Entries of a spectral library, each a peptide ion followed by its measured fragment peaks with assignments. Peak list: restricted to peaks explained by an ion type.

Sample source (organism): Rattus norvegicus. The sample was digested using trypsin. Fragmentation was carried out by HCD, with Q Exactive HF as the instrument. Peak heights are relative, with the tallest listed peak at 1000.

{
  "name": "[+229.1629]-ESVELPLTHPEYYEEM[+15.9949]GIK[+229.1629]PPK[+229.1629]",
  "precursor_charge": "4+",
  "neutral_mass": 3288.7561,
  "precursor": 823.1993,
  "mass_to_charge": [110.072, 136.076, 211.119, 227.103, 230.170, 239.114, 294.182, 312.194, 359.212, 376.276, 390.166, 464.324, 473.331, 545.314, 570.382, 609.342, 618.348, 674.358, 685.703, 687.420, 731.390, 787.442, 807.198, 807.448, 807.699, 812.934, 818.702, 818.947, 819.198, 819.445, 833.467, 894.473, 907.474, 914.999, 927.646, 979.519, 996.051, 997.570, 1028.050, 1080.618, 1098.625, 1235.690],
  "rel": [623, 248, 55, 57, 181, 40, 79, 58, 43, 241, 40, 78, 70, 43, 421, 151, 162, 218, 71, 45, 138, 495, 764, 1000, 905, 58, 53, 55, 62, 78, 82, 87, 77, 88, 58, 89, 432, 216, 609, 157, 258, 66],
  "label": ["Imm-H", "Imm-Y", "int TH-CO", "int PE", "tag ion", "int TH", "int PLT-H2O", "int PLT", "b1", "y1", "int PEY", "y4^2", "y2", "b3", "y3", "b9-H2O^2", "b9^2", "b4", "y13^3", "y8^2", "b11^2", "b5", "prec-CH4SO^4", "prec-CH4SO^4 13C", "prec-CH4SO^4 13C2", "b12^2", "prec-H2O^4", "prec-NH3^4", "prec-NH3^4 13C", "prec-NH3^4 13C2", "y10^2", "b13^2", "b19^3", "y11^2", "y4", "y12^2", "y13-CH4SO^2", "b7", "y13^2", "b8-H2O", "b8", "b9"]
}
How sure: 99%

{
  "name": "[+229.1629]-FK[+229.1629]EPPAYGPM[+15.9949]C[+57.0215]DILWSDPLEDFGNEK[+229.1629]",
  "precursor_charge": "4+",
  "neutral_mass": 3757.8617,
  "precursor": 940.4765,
  "mass_to_charge": [120.081, 136.076, 159.092, 230.170, 376.276, 455.211, 505.314, 555.831, 564.845, 619.356, 639.336, 646.378, 674.887, 676.384, 796.921, 823.456, 833.391, 863.533, 920.473, 934.464, 938.481, 991.017, 1047.551, 1067.527, 1241.600, 1277.672, 1392.670],
  "rel": [201, 206, 439, 328, 1000, 193, 125, 108, 189, 123, 178, 197, 295, 406, 106, 230, 97, 124, 107, 696, 289, 341, 315, 175, 136, 432, 106],
  "label": ["Imm-F", "Imm-Y", "Imm-W", "tag ion", "y1", "int DPLE", "y2", "b6-H2O^2", "b6^2", "y3", "y9^2", "b7^2", "b8^2", "y4", "b10^2", "y5", "y12^2", "b3", "y6-H2O", "b12^2", "y6", "b13^2", "b14^2", "y7", "b17^2", "y9", "y10"]
}
How sure: 99%

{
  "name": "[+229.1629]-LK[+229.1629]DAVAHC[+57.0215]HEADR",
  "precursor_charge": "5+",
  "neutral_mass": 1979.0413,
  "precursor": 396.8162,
  "mass_to_charge": [102.056, 110.072, 112.088, 175.120, 181.109, 209.104, 230.170, 270.102, 273.121, 290.146, 298.098, 314.148, 343.258, 350.761, 361.183, 394.162, 408.274, 443.793, 462.691, 472.213, 490.228, 493.328, 498.209, 528.845, 627.289, 770.300, 787.318],
  "rel": [157, 938, 74, 474, 138, 280, 225, 89, 70, 158, 258, 94, 58, 215, 273, 162, 1000, 837, 365, 86, 194, 223, 245, 161, 228, 60, 384],
  "label": ["Imm-E", "Imm-H", "Imm-R-NH3", "y1", "int AH-CO", "int AH", "tag ion", "int HC[+57.0215]-CO", "y2-NH3", "y2", "int HC[+57.0215]", "y5^2", "b1", "b2^2", "y3", "y6^2", "b3^2", "b4^2", "y7^2", "y4-H2O", "y4", "b5^2", "y8^2", "b6^2", "y5", "y6-NH3", "y6"]
}
How sure: 99%